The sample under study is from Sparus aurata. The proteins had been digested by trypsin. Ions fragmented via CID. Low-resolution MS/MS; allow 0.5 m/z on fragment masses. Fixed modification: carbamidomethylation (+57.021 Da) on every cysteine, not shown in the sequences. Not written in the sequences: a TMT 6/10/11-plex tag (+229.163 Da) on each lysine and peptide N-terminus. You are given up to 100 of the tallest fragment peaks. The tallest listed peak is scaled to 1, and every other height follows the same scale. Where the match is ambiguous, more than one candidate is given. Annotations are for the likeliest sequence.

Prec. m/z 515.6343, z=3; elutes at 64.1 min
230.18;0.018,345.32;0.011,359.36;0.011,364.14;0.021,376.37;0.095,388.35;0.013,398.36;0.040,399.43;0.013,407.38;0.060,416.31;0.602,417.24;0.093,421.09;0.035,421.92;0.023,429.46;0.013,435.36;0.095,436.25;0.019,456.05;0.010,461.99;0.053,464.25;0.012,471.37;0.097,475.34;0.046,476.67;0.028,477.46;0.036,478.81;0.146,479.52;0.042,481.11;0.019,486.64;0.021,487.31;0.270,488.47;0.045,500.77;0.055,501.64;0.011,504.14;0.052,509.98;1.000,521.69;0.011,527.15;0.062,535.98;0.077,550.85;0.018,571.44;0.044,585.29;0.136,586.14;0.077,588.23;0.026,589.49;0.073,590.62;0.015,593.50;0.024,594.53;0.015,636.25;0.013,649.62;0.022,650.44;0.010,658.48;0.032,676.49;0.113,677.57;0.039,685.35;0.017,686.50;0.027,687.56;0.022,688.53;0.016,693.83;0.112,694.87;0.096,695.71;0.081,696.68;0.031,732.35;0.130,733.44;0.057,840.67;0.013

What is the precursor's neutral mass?
1543.881 Da [(m/z − 1.00728) × 3].

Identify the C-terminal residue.
K (lysine).

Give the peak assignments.
376.37: y1 | 407.38: y5^2 | 435.36: b6^2 | 475.34: y2 | 478.81: b7^2 | 509.98: precursor-H2O^3 | 535.98: b8^2 | 571.44: y3-H2O | 585.29: b4 or b9^2 | 589.49: y3 | 590.62: y3+i | 658.48: y4-H2O | 676.49: y4 | 677.57: y4+i | 732.35: b5 | 733.44: b5+i

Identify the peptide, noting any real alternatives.
1. QAGVFHSNVK	very strong, 99%

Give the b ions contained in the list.
b5, b6, b7 and b8.